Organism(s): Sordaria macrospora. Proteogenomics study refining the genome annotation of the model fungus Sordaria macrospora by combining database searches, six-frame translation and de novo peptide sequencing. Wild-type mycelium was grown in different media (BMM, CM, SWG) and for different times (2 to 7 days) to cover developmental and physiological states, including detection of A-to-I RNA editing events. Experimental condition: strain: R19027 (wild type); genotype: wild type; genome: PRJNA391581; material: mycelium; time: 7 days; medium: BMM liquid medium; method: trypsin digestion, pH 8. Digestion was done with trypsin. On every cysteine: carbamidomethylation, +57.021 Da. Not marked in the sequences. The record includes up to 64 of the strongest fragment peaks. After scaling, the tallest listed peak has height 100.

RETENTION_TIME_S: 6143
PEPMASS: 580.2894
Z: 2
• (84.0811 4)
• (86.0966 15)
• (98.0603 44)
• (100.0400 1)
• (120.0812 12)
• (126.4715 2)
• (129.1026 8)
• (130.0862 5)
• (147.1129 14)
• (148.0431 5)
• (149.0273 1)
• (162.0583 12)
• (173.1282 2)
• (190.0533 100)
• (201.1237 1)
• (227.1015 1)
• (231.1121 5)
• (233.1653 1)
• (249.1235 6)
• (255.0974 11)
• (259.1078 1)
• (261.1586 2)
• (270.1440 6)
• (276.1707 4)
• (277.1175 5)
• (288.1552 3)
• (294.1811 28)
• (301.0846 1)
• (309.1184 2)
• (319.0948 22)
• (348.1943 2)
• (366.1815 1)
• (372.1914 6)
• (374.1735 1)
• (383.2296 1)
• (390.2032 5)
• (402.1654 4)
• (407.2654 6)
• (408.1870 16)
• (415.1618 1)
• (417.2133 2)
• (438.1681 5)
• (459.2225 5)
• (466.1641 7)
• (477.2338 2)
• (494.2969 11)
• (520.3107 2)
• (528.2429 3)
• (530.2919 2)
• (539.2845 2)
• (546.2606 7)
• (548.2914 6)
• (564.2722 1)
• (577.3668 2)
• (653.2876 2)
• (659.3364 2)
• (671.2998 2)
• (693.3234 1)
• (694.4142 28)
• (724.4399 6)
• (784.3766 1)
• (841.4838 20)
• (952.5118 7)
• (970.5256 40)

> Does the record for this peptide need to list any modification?
Modified: yes (acetylation on the N-terminus and oxidation on M1).

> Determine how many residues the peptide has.
A total of 9 residues.

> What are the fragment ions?
147.1129 = y1 +K; 294.1811 = y2 +F; 407.2654 = y3 +I; 494.2969 = y4 +S; 694.4142 = y6 +LS; 841.4838 = y7 +F; 970.5256 = y8 +E; 190.0533 = b1 +(ac)-M(ox); 319.0948 = b2 +E; 466.1641 = b3 +F; 129.1026 = y1-H2O; 130.0862 = y1-NH3; 276.1707 = y2-H2O; 952.5118 = y8-H2O; 255.0974 = b2-CH4SO; 301.0846 = b2-H2O; 402.1654 = b3-CH4SO; 162.0583 = a1; 438.1681 = a3; 548.2914 = p-CH4SO(2+); 173.1282 = internal LS-CO; 201.1237 = internal LS; 233.1653 = internal FL-CO; 249.1235 = internal EF-CO; 259.1078 = internal EF-H2O; 261.1586 = internal FL; 270.1440 = internal LSS-H2O; 277.1175 = internal EF; 288.1552 = internal LSS; 348.1943 = internal FLS; 372.1914 = internal EFL-H2O; 390.2032 = internal EFL; 477.2338 = internal EFLS; 84.0811 = immonium K-NH3; 86.0966 = immonium L/I; 120.0812 = immonium F

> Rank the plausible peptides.
1) (ac)-M(ox)EFLSSIFK - 0.99

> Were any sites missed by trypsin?
None present.

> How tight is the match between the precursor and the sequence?
With a calculated m/z of 580.2888, the error comes to +1.0 ppm.

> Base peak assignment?
m/z 190.0533 is identified as b1, representing the first residue (M), charge 1+.